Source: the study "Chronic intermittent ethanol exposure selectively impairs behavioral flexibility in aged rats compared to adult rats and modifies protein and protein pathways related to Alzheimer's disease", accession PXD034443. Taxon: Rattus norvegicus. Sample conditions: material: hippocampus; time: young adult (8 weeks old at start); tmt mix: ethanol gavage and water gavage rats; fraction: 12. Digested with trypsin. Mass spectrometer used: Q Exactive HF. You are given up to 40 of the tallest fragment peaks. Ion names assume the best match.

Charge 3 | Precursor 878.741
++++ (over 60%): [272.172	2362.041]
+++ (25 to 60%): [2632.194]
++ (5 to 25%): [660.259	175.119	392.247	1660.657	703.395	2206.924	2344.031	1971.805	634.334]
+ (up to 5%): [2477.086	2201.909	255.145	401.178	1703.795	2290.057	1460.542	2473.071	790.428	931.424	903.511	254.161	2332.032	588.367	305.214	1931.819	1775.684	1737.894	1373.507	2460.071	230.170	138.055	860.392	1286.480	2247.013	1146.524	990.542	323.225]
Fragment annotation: 175.12 -> y1; 254.16 -> y2-18; 255.15 -> y2-17; 272.17 -> y2; 305.21 -> intact tag; 392.25 -> b1; 401.18 -> DRE internal; 588.37 -> b3; 703.40 -> b4; 790.43 -> b5; 903.51 -> b6; 931.42 -> y8; 990.54 -> b7; 1703.80 -> b14; 1931.82 -> y18
Proposed sequence: [+304.2071]-SPVDSLSSSSSSYDGSDREDPR (confidence 90%)
Mods: a TMTpro tag on the N-terminus; Molecular formula: C100[13C]7H169N29[15N]2O46; Explained intensity: 44%; Measured neutral mass: 2633.201 Da; Order not fixed by the main ion series: P2-V3, S8-D14, G15-D20